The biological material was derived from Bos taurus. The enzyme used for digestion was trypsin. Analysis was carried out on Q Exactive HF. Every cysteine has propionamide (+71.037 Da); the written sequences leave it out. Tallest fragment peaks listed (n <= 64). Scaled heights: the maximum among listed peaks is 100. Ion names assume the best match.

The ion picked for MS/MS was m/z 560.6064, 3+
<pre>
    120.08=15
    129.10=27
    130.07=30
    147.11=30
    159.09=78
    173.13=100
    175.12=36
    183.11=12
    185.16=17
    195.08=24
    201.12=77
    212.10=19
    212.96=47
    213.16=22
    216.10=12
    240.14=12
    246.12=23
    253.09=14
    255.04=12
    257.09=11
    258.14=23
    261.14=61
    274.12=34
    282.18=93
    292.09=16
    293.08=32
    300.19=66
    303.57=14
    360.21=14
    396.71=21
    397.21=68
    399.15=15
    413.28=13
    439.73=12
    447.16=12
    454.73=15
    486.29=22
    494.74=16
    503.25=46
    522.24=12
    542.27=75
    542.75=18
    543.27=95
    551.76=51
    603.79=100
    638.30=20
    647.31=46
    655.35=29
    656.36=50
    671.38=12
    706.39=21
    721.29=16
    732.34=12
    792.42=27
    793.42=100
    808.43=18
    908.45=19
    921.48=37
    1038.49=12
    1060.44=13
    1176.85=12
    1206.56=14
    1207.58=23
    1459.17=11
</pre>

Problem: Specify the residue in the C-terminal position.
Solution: That is lysine (K).

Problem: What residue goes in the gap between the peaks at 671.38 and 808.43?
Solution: gap=137.05; residue=histidine (H); residue mass=137.06

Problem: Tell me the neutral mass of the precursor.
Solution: Multiplying (m/z − 1.00728) by 3 gives a neutral mass of 1678.797 Da.

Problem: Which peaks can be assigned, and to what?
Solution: {"147.11": "y1+ +K", "486.29": "y4+ +PIE", "671.38": "y6+ +NA", "808.43": "y7+ +H", "1038.49": "y9+ +DD", "1206.56": "y11+ +PA", "603.79": "y11++", "647.31": "y12++ +S", "201.12": "b2+ +LS", "129.10": "y1-H2O+", "258.14": "y2-H2O+", "130.07": "y2-NH3++", "638.30": "y12-H2O++", "183.11": "b2-H2O+", "173.13": "a2+", "282.18": "int. API", "399.15": "int. PADD", "159.09": "imm(W)"}

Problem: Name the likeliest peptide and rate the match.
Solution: LSWSPADDHNAPIEK, almost certain

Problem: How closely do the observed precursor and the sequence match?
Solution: The theoretical m/z is 560.6056, which gives an error of +1.4 ppm.

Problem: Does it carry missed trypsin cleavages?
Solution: No missed cleavages.

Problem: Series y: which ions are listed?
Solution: y1, y4, y6, y7, y9, y11 and y12.